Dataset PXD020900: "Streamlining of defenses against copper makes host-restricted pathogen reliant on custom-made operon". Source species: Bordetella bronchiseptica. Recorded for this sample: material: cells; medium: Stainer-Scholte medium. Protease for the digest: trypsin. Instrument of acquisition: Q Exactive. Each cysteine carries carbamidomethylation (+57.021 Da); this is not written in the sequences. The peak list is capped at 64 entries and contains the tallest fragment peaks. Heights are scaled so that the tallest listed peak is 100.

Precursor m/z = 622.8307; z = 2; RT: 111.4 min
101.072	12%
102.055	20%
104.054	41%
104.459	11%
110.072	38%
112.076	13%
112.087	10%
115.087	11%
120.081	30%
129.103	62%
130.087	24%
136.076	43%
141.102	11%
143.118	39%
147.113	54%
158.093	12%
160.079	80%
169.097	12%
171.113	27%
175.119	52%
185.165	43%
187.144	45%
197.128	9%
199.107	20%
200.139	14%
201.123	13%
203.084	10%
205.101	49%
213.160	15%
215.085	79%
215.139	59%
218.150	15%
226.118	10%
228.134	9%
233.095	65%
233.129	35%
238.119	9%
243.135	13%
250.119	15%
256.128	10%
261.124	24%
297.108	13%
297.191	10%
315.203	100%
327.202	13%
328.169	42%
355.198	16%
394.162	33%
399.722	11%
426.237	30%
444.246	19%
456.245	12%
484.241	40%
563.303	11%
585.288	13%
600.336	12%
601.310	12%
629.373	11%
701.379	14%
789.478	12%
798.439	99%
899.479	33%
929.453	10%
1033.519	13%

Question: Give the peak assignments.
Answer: 315.20: y3+ | 798.44: y8+ | 215.09: b2-H2O+ | 233.10: b2+ | 129.10: y1-H2O+ | 215.14: int TI | 147.11: y1+ | 205.10: a2+ | 187.14: int TI-CO | 328.17: b3-H2O+ | 104.05: immonium M | 484.24: int PTGVE | 899.48: y9+ | 426.24: y4-H2O+ | 171.11: int TP-CO | 130.09: y1-NH3+ | 102.06: immonium E | 199.11: int TP | 444.25: y4+ | 355.20: int PTGV | 218.15: y2+ | 200.14: y2-H2O+ | 701.38: y7+ | 201.12: y2-NH3+ | 600.34: y6+ | 169.10: int PA | 399.72: y8++ | 141.10: int PA-CO | 297.19: y3-H2O+ | 256.13: int PTG | 197.13: int TI-H2O | 238.12: int PTG-H2O

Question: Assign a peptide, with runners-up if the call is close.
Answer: MTITPTGVEPAK
Estimated probability: 0.99

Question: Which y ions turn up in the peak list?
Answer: y1, y2, y3, y4, y6, y7, y8 and y9.

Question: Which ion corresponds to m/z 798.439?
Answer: At m/z 798.439 the ion is y8+, which denotes the last 8 residues (PTGVEPAK), charge 1+.